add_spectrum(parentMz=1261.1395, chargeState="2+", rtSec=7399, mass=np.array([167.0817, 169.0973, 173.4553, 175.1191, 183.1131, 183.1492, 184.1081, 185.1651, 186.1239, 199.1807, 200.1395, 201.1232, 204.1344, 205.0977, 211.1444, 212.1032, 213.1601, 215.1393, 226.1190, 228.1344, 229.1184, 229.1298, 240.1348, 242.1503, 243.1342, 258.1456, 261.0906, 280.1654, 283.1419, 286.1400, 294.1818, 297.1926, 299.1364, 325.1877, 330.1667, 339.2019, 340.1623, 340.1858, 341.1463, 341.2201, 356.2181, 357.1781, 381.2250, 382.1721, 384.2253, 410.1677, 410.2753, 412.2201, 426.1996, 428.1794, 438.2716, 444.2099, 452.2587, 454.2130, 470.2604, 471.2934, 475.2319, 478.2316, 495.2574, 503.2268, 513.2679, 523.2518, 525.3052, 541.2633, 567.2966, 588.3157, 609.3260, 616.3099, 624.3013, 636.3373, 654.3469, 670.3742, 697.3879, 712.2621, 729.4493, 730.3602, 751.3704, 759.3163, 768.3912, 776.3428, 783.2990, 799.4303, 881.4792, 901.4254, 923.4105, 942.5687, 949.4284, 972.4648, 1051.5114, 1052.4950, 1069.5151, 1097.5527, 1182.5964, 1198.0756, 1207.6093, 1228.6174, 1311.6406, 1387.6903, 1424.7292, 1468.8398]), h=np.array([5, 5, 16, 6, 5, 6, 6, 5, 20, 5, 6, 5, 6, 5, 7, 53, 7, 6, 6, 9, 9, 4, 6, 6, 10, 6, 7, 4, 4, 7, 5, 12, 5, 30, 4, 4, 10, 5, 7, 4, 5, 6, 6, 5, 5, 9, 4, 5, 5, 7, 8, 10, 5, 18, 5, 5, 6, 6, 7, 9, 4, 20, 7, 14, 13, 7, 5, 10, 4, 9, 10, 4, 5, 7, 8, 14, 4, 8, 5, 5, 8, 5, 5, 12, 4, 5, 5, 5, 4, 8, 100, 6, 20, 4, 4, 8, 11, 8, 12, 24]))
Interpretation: ESPNILSENIIEIPAGNYLC[Carbamidomethyl]FK
Certainty: high
Modified residues: carbamidomethylation on C20; Formula: C113H177N27O36S; Calculated monoisotopic mass: 2520.2570 Da; Mass error: +2.9 ppm; Bonds covered: 13 of 21; From protein: Transcriptional regulator, MerR family (HMPREF0397_2019, D5RFN4); Precursor neutral mass: 2520.264 Da
Fragment ions: 1069.5151 is y9, 325.1877 is PNI internal, 1182.5964 is y10, 523.2518 is b5-18, 454.2130 is y3, 541.2633 is b5, 730.3602 is y5, 567.2966 is y4, 901.4254 is y7, 1424.7292 is y12, 1311.6406 is y11, 616.3099 is PAGNYL internal, 340.1623 is PAGN internal, 444.2099 is LSEN internal, 654.3469 is b6, 503.2268 is PAGNY internal, 410.1677 is b4-18, 636.3373 is b6-18, 438.2716 is PNIL internal, 1052.4950 is y9-17, 525.3052 is PNILS internal, 286.1400 is a3, 428.1794 is b4, 1097.5527 is b10, 226.1190 is PAG internal, 357.1781 is ENI internal, 412.2201 is SPNI internal, 299.1364 is SPN internal, 470.2604 is ENII internal, 972.4648 is y8, 356.2181 is IIE internal, 340.1858 is EIP internal, 294.1818 is y2, 513.2679 is a5, 330.1667 is LSE internal, 341.2201 is NIL internal, 339.2019 is IPAG internal

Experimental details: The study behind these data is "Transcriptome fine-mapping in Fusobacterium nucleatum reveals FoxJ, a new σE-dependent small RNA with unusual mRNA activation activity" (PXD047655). The biological material was derived from Fusobacterium nucleatum subsp. nucleatum ATCC 23726. Sample details: strain: ATCC 23726; material: cells; genome: NZ_CP028109.1. Proteins were subjected to digestion with trypsin. Instrument and fragmentation method: Orbitrap Fusion, HCD.